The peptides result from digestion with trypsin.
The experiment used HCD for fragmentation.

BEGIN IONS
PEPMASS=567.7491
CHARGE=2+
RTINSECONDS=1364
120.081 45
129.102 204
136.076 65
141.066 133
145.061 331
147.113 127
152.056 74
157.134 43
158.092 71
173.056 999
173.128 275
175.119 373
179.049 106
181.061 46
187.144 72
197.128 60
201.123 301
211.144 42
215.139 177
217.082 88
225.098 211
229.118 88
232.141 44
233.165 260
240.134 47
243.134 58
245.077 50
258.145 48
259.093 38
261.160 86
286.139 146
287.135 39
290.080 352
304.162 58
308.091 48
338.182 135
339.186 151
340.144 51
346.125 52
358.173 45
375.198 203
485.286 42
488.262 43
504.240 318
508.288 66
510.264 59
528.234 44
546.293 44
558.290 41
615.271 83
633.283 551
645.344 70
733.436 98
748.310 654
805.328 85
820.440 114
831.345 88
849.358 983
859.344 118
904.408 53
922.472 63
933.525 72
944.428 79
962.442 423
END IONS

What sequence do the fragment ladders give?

The precursor at m/z 567.7491, charge 2+, has a neutral mass of 1133.484 Da.

With water plus a proton (19.018) as the starting point, the y ladder from the C-terminus reads:
y1 175.119: +156.101 = R
y2 304.162: +129.043 = E
y3 375.198: +71.036 = A
y4 504.240: +129.042 = E
y5 633.283: +129.043 = E
y6 748.310: +115.027 = D
y7 849.358: +101.048 = T
y8 962.442: +113.084 = L/I
Difference between MH+ and the last y ion: 172.05 = a gap, perhaps D + G

In the b series, reading runs from the N-terminus and begins at a proton (1.007):
b 173.056: +172.049 = a gap, perhaps D + G
b 286.139: +113.083 = L/I

So far the sequence reads (172.049 Da)LTDEEAER, with masses in place of the unread parts. Each L may be isoleucine.

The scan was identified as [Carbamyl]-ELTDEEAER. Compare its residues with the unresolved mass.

The gap of 172.049 is [Carbamyl]-E, calculated 172.048.
The whole peptide comes to 1133.484 Da, against 1133.484 measured.

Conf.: 0.99
Labelled peaks:
| m/z | ion |
|---|---|
| 173.06 | b1 |
| 849.36 | y7 |
| 748.31 | y6 |
| 633.28 | y5 |
| 962.44 | y8 |
| 175.12 | y1 |
| 145.06 | a1 |
| 504.24 | y4 |
| 375.20 | y3 |
| 215.14 | internal LT |
| 286.14 | b2 |
| 217.08 | internal TD |
| 615.27 | y5-H2O |
| 944.43 | y8-H2O |
| 187.14 | internal LT-CO |
| 158.09 | y1-NH3 |
| 197.13 | internal LT-H2O |
| 304.16 | y2 |
| 346.13 | internal TDE |
| 245.08 | internal DE |
| 258.15 | a2 |
| 358.17 | y3-NH3 |
| 287.14 | y2-NH3 |
| 259.09 | internal EE |